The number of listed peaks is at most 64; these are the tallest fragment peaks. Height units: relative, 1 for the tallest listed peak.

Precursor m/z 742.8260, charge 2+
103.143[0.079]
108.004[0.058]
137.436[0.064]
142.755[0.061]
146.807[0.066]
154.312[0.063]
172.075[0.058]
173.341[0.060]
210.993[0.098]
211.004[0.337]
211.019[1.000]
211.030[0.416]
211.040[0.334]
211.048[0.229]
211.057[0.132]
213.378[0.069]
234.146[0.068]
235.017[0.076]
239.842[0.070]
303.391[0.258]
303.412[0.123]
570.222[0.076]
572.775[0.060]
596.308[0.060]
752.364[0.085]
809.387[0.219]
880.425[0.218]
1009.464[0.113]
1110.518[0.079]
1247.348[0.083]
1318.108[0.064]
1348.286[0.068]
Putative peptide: VDC[Carbamidomethyl]TEAGKETC[Carbamidomethyl]SK (99%)
Modified residues: carbamidomethylation on C3 and carbamidomethylation on C11 | Explained intensity: 16% | Backbone bonds with an ion: 6 of 12 | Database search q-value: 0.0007 | Neutral mass: 1483.637 Da | Stretches of unproven order: V1-C3, K8-C11, S12-K13
Peak annotations: 809.387 is y7, 880.425 is y8, 1009.464 is y9, 752.364 is y6, 1110.518 is y10, 234.146 is y2

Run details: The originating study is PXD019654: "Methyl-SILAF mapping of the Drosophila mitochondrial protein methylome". Species: Drosophila melanogaster. Peptides were generated by digestion with trypsin. The technique used to fragment the peptides was HCD.